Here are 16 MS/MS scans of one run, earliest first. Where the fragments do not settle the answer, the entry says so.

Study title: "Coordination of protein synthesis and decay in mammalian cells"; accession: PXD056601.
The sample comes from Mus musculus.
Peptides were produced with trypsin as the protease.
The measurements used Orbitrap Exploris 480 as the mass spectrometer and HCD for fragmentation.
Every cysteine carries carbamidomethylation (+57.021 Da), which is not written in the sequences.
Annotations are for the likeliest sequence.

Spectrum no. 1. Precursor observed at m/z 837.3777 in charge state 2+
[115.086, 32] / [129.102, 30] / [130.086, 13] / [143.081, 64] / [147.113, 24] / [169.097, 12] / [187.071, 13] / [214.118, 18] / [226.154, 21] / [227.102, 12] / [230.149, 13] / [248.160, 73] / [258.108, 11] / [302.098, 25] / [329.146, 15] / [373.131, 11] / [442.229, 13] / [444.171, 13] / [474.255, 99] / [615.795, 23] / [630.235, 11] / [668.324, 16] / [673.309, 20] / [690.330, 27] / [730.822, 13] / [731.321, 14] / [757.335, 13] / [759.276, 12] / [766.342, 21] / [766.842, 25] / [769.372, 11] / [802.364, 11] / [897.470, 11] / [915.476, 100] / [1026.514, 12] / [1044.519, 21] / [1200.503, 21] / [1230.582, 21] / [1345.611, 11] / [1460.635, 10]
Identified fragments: 147.113 [y1], 248.160 [y2], 474.255 [y4], 690.330 [y6], 915.476 [y8], 1044.519 [y9], 1230.582 [y11], 615.795 [y11²⁺], 1345.611 [y12], 673.309 [y12²⁺], 1460.635 [y13], 730.822 [y13²⁺], 766.342 [y14²⁺], 143.081 [b2], 214.118 [b3], 329.146 [b4], 444.171 [b5], 630.235 [b7], 759.276 [b8], 1200.503 [b12], 129.102 [y1-H2O], 130.086 [y1-NH3], 230.149 [y2-H2O], 897.470 [y8-H2O], 1026.514 [y9-H2O], 757.335 [y14-H2O²⁺], 115.086 [a2], 187.071 [int AD], 226.154 [int PK], 227.102 [int EP], 258.108 [int AAD], 302.098 [int ADD], 442.229 [int EPKS], 668.324 [int PKSEPE], 731.321 [y13²⁺ isotope], 766.842 [y14²⁺ isotope]
Match: AAADDGEEPKSEPETK (confidence 99%)
Elemental formula: C68H108N18O31 | Calculated mass: 1672.7428 Da | Share of listed intensity explained: 95% | Bonds covered: 10 of 15 | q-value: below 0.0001 | Neutral mass: 1672.741 Da

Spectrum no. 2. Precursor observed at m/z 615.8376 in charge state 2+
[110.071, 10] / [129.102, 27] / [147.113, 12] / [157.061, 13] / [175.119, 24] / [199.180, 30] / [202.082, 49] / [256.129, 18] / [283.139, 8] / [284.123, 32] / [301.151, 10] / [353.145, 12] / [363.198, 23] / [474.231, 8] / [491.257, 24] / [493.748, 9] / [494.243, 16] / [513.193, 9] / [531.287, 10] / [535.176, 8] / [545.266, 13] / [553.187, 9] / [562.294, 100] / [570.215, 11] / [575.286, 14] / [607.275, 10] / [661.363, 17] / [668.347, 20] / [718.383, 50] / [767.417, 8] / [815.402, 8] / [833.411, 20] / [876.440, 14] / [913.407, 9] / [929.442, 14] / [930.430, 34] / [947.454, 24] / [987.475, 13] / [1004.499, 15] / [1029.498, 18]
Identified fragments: 147.113 [y1], 876.440 [y8], 1004.499 [y9], 129.102 [y1-H2O], 987.475 [y9-NH3], 493.748 [y9-H2O²⁺], 494.243 [y9-NH3²⁺], 199.180 [a2]
Match: IIQDSDKVNAK (confidence 90%)
Elemental formula: C52H91N15O19 | Calculated mass: 1229.6616 Da | Share of listed intensity explained: 18% | Bonds covered: 3 of 10 | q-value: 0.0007 | Neutral mass: 1229.661 Da

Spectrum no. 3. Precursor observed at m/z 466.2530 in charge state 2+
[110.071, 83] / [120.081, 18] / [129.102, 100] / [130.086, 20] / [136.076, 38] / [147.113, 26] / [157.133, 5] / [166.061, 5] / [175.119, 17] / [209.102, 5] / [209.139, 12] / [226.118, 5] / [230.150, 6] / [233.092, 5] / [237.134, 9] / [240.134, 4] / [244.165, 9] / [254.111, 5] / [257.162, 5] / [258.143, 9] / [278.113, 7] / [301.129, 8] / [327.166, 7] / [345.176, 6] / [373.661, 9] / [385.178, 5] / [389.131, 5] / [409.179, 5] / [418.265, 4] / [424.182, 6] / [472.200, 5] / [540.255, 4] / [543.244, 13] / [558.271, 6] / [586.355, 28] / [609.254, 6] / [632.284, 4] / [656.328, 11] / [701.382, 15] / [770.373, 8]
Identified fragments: 147.113 [y1], 237.134 [b2], 558.271 [b5], 129.102 [y1-H2O], 130.086 [y1-NH3], 257.162 [y2-H2O], 258.143 [y2-NH3], 540.255 [b5-H2O], 209.139 [a2], 110.071 [imm H], 120.081 [imm F]
Match: HVSSFVQK (confidence 90%)
Elemental formula: C42H66N12O12 | Calculated mass: 930.4923 Da | Share of listed intensity explained: 53% | Bonds covered: 3 of 7 | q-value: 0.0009 | Neutral mass: 930.491 Da

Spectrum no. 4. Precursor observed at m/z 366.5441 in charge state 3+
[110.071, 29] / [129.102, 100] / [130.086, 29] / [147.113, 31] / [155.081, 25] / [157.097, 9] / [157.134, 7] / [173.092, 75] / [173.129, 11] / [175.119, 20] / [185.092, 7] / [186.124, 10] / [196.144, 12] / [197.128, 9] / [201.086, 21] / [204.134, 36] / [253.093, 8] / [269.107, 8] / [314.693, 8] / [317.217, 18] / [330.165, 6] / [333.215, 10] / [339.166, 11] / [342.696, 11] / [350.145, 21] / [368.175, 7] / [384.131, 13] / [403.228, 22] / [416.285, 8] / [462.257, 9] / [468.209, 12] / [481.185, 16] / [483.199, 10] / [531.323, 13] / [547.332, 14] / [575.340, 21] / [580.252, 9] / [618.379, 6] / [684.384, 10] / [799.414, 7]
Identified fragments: 147.113 [y1], 317.217 [y3], 416.285 [y4], 547.332 [y5], 129.102 [y1-H2O], 130.086 [y1-NH3]
Match: KFFQMVGLK (confidence 85%) / KFFQMVLGK (confidence 5%)
These differ by one swap of neighbours.
Elemental formula: C53H84N12O11S | Calculated mass: 1096.6103 Da | Share of listed intensity explained: 28% | Bonds covered: 4 of 8 | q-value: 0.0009 | Neutral mass: 1096.610 Da

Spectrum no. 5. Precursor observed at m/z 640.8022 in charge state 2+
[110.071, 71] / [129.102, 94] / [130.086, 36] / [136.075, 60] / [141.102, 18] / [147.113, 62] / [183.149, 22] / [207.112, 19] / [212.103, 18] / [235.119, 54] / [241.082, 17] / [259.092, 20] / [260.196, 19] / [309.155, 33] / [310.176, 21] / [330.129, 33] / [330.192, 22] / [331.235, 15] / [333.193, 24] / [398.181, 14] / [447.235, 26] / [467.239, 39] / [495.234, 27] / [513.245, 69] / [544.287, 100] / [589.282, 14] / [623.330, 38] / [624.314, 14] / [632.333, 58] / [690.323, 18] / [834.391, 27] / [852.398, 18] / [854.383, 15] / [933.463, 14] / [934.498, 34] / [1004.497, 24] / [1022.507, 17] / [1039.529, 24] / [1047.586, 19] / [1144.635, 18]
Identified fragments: 147.113 [y1], 1022.507 [y9], 259.092 [b2], 129.102 [y1-H2O], 130.086 [y1-NH3], 1004.497 [y9-H2O], 241.082 [b2-H2O], 136.075 [imm Y]
Match: EEIANYEDVAK (confidence 60%)
Neutral mass: 1279.590 Da

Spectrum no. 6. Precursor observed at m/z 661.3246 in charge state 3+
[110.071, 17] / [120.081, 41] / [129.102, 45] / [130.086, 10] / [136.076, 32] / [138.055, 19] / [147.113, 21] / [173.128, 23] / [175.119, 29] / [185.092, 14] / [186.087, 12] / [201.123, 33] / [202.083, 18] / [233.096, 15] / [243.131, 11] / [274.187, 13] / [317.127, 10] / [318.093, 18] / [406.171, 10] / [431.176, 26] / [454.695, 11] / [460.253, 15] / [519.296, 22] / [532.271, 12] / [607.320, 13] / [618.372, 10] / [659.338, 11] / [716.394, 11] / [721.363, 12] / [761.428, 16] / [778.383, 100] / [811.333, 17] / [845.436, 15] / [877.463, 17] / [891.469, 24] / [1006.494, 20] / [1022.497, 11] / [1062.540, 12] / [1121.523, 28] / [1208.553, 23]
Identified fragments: 147.113 [y1], 519.296 [y4], 761.428 [y6], 129.102 [y1-H2O], 130.086 [y1-NH3]
Match: AMKDEEKM[Oxidation]EILEMQLK (confidence 45%) / AM[Oxidation]KDEEKMEILEMQLK (confidence 15%)
These differ only in where the modification sits.
Neutral mass: 1980.952 Da

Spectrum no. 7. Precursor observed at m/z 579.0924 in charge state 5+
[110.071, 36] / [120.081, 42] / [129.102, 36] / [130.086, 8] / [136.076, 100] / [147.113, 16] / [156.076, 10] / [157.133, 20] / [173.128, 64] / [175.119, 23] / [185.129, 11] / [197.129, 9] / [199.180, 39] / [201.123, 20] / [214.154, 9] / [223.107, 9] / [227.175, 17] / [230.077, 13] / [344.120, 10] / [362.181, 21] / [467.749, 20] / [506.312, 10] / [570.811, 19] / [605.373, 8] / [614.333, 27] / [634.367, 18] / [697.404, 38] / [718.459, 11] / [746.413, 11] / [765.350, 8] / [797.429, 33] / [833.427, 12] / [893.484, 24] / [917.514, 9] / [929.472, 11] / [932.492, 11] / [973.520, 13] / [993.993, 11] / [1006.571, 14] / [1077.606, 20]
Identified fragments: 175.119 [y1], 614.333 [y10²⁺], 929.472 [y15²⁺], 993.993 [y16²⁺], 227.175 [b2], 199.180 [a2], 110.071 [imm H], 136.076 [imm Y]
Match: IIYSGEELECNLKDLRPATDYHVR (confidence 60%)
Neutral mass: 2890.426 Da
Further peaks fit a co-eluting peptide: SINDNIAIFTDVQKR (3+, m/z 578.64): 201.123 [b2], 746.413 [y6], 893.484 [y7], 1006.571 [y8], 1077.606 [y9]

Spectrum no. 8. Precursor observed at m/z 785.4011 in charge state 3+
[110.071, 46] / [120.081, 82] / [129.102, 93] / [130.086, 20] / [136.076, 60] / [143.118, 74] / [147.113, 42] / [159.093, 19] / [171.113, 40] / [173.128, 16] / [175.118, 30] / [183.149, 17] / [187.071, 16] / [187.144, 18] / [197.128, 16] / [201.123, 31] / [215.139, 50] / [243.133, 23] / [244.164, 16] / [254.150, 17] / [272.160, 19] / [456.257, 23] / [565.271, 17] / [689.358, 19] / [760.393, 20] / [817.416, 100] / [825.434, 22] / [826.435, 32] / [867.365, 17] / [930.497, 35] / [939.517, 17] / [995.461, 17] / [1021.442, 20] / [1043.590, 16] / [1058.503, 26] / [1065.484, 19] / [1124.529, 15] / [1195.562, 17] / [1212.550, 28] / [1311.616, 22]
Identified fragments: 175.118 [y1], 689.358 [y6], 760.393 [y7], 817.416 [y8], 930.497 [y9], 1043.590 [y10], 1065.484 [b11], 1212.550 [b12], 1311.616 [b13], 120.081 [imm F]
Match: KPSGPEPEADGFVLLGATANEVR (confidence 90%)
Elemental formula: C103H164N28O35 | Calculated mass: 2353.1914 Da | Share of listed intensity explained: 30% | Bonds covered: 8 of 22 | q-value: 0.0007 | Neutral mass: 2353.181 Da

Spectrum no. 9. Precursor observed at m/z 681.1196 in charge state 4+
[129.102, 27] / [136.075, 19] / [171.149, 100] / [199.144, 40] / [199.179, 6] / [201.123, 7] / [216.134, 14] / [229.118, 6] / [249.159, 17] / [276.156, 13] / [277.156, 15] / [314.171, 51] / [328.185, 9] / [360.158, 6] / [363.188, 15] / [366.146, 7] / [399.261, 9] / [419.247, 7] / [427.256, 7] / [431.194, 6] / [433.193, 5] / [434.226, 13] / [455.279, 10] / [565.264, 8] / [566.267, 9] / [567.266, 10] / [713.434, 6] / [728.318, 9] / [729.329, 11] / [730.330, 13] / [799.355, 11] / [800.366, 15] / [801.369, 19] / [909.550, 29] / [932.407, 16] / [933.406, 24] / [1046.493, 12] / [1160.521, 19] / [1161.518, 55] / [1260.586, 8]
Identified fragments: 713.434 [y6], 909.550 [y8], 455.279 [y8²⁺], 277.156 [b2], 249.159 [a2], 136.075 [imm Y]
Match: YLVDPDGKVVGAWDPTVPVAEIKPR (confidence 60%)
Neutral mass: 2720.449 Da

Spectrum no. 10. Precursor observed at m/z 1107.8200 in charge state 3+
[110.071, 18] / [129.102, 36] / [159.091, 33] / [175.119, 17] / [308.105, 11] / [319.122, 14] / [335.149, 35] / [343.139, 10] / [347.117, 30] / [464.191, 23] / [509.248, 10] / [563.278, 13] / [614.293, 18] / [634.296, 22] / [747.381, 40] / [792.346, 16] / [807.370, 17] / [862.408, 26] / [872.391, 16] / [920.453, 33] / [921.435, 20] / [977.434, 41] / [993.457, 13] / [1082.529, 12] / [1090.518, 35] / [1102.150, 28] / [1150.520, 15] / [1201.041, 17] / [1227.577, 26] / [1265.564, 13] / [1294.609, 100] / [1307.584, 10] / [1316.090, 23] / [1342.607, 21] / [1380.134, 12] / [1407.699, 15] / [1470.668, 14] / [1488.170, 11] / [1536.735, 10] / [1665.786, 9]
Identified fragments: 175.119 [y1], 335.149 [y2], 464.191 [y3], 634.296 [y5], 747.381 [y6], 862.408 [y7], 977.434 [y8], 1090.518 [y9], 1227.577 [y10], 614.293 [y10²⁺], 1342.607 [y11], 1470.668 [y12], 872.391 [y14²⁺], 993.457 [y16²⁺], 1150.520 [y19²⁺], 1201.041 [y20²⁺], 1265.564 [y21²⁺], 1316.090 [y22²⁺], 1380.134 [y23²⁺], 1488.170 [y25²⁺], 347.117 [b2], 1307.584 [y22-NH3²⁺], 319.122 [a2], 1102.150 [p-NH3³⁺], 110.071 [imm H], 159.091 [imm W]
Match: WCSEKTETGQELECLQDHLDDLAVECR (confidence 99%)
Elemental formula: C136H213N39O52S3 | Calculated mass: 3320.4384 Da | Share of listed intensity explained: 65% | Bonds covered: 19 of 26 | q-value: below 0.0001 | Neutral mass: 3320.438 Da
Further peaks fit a co-eluting peptide: KCFIEEIPDETMVIGNYR (2+, m/z 1107.53): 509.248 [y4], 807.370 [b6], 920.453 [b7], 1082.529 [y9], 1294.609 [y11], 1407.699 [y12], 1536.735 [y13], 1665.786 [y14]

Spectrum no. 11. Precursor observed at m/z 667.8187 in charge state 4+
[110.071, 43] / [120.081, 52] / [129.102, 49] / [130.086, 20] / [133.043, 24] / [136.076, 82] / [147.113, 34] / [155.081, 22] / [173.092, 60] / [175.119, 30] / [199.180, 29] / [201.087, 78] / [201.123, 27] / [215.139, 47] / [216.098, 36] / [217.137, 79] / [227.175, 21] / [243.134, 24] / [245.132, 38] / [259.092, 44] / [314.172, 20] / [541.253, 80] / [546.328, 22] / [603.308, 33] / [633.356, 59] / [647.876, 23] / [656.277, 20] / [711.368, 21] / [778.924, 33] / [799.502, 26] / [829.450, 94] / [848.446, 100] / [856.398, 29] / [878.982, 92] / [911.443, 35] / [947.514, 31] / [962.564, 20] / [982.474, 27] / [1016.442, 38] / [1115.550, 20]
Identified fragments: 147.113 [y1], 541.253 [y4], 656.277 [y5], 856.398 [y7], 1016.442 [y8], 201.087 [b2], 314.172 [b3], 129.102 [y1-H2O], 130.086 [y1-NH3], 173.092 [a2], 110.071 [imm H], 133.043 [imm C(cam)]
Match: AELLMSLHDLDVSDICTVDPCHK (confidence 90%)
Elemental formula: C112H182N30O39S3 | Calculated mass: 2667.2343 Da | Share of listed intensity explained: 30% | Bonds covered: 7 of 22 | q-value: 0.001 | Neutral mass: 2667.246 Da

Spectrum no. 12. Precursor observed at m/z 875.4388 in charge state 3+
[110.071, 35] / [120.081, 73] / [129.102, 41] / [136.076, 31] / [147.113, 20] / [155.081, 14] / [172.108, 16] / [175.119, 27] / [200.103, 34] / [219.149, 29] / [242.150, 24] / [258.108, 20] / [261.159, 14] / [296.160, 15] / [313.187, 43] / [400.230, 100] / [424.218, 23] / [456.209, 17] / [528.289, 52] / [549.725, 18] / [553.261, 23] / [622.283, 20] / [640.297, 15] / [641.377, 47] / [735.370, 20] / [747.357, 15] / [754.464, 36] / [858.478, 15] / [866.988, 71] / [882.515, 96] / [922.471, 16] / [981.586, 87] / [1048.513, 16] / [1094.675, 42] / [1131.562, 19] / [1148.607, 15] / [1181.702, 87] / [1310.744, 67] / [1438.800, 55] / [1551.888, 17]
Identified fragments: 147.113 [y1], 424.218 [y3], 747.357 [y5], 1048.513 [y8], 922.471 [y15²⁺], 129.102 [y1-H2O], 219.149 [a2], 110.071 [imm H], 120.081 [imm F], 136.076 [imm Y]
Match: FVEEYIPTQEIQVTSIHWNYK (confidence 90%)
Elemental formula: C123H178N28O36 | Calculated mass: 2623.2959 Da | Share of listed intensity explained: 21% | Bonds covered: 5 of 20 | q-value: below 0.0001 | Neutral mass: 2623.295 Da

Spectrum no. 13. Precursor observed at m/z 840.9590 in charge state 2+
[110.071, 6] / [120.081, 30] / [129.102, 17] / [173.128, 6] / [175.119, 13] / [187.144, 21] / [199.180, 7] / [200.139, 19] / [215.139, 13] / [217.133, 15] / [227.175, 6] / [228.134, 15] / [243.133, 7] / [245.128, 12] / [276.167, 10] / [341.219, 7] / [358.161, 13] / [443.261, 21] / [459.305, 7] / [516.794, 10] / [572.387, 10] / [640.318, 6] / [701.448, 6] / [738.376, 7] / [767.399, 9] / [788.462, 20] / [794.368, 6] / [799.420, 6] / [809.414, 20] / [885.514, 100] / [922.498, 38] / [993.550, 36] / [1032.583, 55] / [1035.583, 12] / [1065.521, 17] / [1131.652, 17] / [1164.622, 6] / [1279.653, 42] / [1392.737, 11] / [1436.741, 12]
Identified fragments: 175.119 [y1], 993.550 [y8], 1392.737 [b12], 767.399 [b7-H2O], 173.128 [a2], 120.081 [imm F]
Match: SLDPFKPFIIFSNR (confidence 60%)
Neutral mass: 1679.903 Da

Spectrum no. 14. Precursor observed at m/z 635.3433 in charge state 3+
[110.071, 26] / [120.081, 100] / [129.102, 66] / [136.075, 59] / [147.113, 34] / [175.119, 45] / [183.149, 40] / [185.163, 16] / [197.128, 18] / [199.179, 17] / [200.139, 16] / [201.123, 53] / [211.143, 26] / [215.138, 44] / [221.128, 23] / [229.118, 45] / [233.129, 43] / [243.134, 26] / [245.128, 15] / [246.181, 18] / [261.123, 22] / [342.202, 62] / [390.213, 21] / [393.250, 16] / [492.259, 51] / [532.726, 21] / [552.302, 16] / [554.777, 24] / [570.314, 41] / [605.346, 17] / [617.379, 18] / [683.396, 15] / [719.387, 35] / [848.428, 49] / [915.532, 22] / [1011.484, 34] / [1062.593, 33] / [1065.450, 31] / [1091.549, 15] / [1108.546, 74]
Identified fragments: 175.119 [y1], 492.259 [y4], 605.346 [y5], 719.387 [y6], 848.428 [y7], 1011.484 [y8], 1108.546 [y9], 554.777 [y9²⁺], 229.118 [b2], 342.202 [b3], 570.314 [b5], 683.396 [b6], 552.302 [b5-H2O], 201.123 [a2], 183.149 [int IP-CO], 211.143 [int IP], 233.129 [int PY-CO], 261.123 [int PY], 136.075 [imm Y]
Match: EVILDLIPYENIMVSR (confidence 99%)
Elemental formula: C86H142N20O26S | Calculated mass: 1903.0125 Da | Share of listed intensity explained: 56% | Bonds covered: 11 of 15 | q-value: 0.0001 | Neutral mass: 1903.008 Da

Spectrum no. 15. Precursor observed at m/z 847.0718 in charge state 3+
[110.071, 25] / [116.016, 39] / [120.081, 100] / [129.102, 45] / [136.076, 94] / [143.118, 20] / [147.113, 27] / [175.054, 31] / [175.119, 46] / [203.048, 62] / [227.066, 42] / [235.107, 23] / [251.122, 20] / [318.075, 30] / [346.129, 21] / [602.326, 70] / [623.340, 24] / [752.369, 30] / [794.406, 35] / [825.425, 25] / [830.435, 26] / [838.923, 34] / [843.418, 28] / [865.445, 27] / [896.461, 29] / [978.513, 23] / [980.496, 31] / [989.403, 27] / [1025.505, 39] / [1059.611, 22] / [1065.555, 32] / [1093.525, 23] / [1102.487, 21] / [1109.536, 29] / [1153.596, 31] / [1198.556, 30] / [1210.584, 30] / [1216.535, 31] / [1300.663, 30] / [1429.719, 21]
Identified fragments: 147.113 [y1], 623.340 [y5], 980.496 [y8], 1109.536 [y9], 1210.584 [y10], 989.403 [b8], 1102.487 [b9], 1216.535 [b10], 129.102 [y1-H2O], 251.122 [a2], 110.071 [imm H], 120.081 [imm F]
Match: FMLDHEESLNLTEDLESFLEK (confidence 90%)
Elemental formula: C112H171N25O40S | Calculated mass: 2538.1836 Da | Share of listed intensity explained: 30% | Bonds covered: 8 of 20 | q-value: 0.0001 | Neutral mass: 2538.194 Da

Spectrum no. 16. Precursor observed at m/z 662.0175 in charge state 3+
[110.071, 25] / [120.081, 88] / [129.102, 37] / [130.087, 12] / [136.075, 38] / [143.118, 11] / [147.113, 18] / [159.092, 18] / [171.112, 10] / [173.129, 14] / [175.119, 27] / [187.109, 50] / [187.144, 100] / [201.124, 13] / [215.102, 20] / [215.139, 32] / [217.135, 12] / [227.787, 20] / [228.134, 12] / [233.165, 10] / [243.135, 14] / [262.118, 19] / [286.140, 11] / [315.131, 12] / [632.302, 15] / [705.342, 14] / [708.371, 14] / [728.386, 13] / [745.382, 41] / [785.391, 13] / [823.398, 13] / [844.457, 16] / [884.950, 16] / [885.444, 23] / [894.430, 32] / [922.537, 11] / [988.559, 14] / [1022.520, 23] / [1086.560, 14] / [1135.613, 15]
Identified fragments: 175.119 [y1], 632.302 [y5], 745.382 [y6], 844.457 [y7], 1086.560 [y9], 215.102 [b2], 286.140 [b3], 785.391 [b8], 187.109 [a2]
Match: DVASGLEIINQVLEEQAR (confidence 90%)
Elemental formula: C84H142N24O31 | Calculated mass: 1983.0273 Da | Share of listed intensity explained: 23% | Bonds covered: 8 of 17 | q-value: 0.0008 | Neutral mass: 1983.031 Da